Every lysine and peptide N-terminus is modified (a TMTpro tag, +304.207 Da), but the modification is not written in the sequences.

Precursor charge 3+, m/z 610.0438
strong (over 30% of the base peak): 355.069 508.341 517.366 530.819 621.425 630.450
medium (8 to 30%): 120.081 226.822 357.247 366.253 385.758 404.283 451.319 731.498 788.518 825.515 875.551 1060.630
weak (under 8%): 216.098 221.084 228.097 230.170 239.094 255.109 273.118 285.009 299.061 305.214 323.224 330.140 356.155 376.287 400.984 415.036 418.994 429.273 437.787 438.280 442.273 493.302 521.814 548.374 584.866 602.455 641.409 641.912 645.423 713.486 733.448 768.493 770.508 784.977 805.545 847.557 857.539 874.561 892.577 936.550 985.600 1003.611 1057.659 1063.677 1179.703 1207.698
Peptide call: VLITGSQGFLGK
Conf.: firm
Modified residues: only the fixed ones; Explained intensity: 66%; Bonds covered: 11 of 11; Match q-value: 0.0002; Species: Bdellovibrio bacteriovorus; Precursor neutral mass: 1827.110 Da
Peak assignments: 508.341 y2; 630.450 b3; 517.366 b2; 621.425 y3; 731.498 b4; 451.319 y1; 404.283 b1; 120.081 Imm-F; 1060.630 b8; 788.518 b5; 825.515 y5; 875.551 b6; 857.539 b6-H2O; 768.493 y4; 305.214 intact tag; 1003.611 b7; 713.486 b4-H2O; 770.508 b5-H2O; 376.287 a1; 216.098 internal-SQ; 330.140 internal-GSQG; 273.118 internal-GSQ; 602.455 a3; 255.109 internal-GSQ-H2O; 847.557 a6; 985.600 b7-H2O; 1207.698 b9; 1179.703 a9; 936.550 y6-NH3

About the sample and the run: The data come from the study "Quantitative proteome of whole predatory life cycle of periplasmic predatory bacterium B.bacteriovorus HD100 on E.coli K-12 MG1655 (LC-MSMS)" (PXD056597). Derived from Bdellovibrio bacteriovorus HD100. Experimental condition: strain: HD100 and K-12 MG1655; material: cell pellet; genotype: wild type; medium: Ca/HEPES buffer. The proteins had been digested by trypsin. Tandem mass spectra were obtained on Orbitrap Fusion Lumos.